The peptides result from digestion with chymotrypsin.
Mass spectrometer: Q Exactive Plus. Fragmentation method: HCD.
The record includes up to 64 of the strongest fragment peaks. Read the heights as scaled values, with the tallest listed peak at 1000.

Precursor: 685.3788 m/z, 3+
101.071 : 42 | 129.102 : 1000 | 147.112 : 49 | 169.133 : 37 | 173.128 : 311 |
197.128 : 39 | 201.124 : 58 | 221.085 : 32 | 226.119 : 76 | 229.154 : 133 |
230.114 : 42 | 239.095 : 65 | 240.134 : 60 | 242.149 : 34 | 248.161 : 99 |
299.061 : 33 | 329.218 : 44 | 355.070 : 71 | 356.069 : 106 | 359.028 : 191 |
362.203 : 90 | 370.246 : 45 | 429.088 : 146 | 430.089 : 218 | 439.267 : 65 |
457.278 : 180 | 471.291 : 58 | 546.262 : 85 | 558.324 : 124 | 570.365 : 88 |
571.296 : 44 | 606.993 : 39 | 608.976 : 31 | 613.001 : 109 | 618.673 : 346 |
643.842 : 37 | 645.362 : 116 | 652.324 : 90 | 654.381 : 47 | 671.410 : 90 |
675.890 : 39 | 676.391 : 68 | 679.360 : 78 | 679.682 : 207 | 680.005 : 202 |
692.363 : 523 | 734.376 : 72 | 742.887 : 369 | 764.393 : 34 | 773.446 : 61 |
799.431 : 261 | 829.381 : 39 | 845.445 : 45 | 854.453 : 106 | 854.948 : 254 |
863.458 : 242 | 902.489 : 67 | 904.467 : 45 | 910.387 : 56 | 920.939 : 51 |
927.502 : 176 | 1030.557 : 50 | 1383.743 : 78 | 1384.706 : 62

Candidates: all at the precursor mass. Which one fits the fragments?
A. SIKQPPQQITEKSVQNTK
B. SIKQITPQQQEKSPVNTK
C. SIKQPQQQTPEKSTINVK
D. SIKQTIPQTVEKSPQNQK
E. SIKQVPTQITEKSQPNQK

Answer: B
Matched fragment ions of the b and y series: 9 for A, 20 for B, 7 for C, 12 for D and 7 for E.

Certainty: 99%
Marked peaks: {"101.071": "Imm-Q", "129.102": "y1-H2O", "147.112": "y1", "169.133": "internal PV-CO", "173.128": "a2", "197.128": "internal PV", "201.124": "b2", "226.119": "internal PQ", "242.149": "internal QI", "248.161": "y2", "329.218": "b3", "362.203": "y3", "370.246": "internal IKQ", "439.267": "b4-H2O", "457.278": "b4", "471.291": "internal KQIT", "558.324": "y5", "570.365": "b5", "571.296": "y10-NH3(2+)", "618.673": "y16(3+)", "643.842": "y11(2+)", "645.362": "y6", "654.381": "b6-NH3", "671.410": "b6", "692.363": "y12(2+)", "734.376": "y13-NH3(2+)", "742.887": "y13(2+)", "773.446": "y7", "799.431": "y14(2+)", "854.453": "y15-H2O(2+)", "854.948": "y15-NH3(2+)", "863.458": "y15(2+)", "902.489": "y8", "927.502": "y16(2+)", "1030.557": "y9", "1383.743": "y12"}